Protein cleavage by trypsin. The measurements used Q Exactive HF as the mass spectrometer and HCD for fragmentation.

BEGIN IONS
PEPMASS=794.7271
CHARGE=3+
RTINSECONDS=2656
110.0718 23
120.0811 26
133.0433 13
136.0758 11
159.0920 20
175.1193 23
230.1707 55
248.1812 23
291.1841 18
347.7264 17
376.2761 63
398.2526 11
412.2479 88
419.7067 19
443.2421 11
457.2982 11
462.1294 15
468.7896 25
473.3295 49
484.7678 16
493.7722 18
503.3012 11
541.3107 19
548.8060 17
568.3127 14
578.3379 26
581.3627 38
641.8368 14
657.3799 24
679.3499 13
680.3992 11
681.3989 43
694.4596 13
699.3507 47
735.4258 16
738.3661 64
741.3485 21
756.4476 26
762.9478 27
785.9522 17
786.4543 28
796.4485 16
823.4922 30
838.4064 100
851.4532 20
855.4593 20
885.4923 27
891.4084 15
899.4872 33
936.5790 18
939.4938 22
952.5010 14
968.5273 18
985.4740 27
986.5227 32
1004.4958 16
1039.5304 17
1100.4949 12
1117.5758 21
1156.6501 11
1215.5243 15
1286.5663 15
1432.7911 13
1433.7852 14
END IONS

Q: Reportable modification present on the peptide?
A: Modified: yes (a TMT 6/10/11-plex tag on the N-terminus and carbamidomethylation on C7).

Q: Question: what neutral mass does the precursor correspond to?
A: From (m/z − 1.00728) × 3 we get 2381.159 Da.

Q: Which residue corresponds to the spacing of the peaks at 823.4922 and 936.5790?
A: The residue matching the gap of 113.0868 is leucine or isoleucine (L/I), residue mass 113.0841.

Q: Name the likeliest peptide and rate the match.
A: [TMT6plex]-LTHLEIC[Carbamidomethyl]ADDFPGSSATYR (prob. 99%)

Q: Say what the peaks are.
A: 110.0718 -> imm H, 120.0811 -> imm F, 133.0433 -> imm C(cam), 136.0758 -> imm Y, 175.1193 -> y1, 230.1707 -> tag ion, 291.1841 -> b3²⁺, 347.7264 -> b4²⁺, 412.2479 -> b5²⁺, 419.7067 -> y8²⁺, 462.1294 -> internal-C[Carbamidomethyl]ADD, 468.7896 -> b6²⁺, 548.8060 -> b7²⁺, 581.3627 -> b3, 641.8368 -> b9²⁺, 699.3507 -> b10²⁺, 741.3485 -> y7, 823.4922 -> b5, 838.4064 -> y8, 936.5790 -> b6, 985.4740 -> y9, 1100.4949 -> y10, 1215.5243 -> y11, 1286.5663 -> y12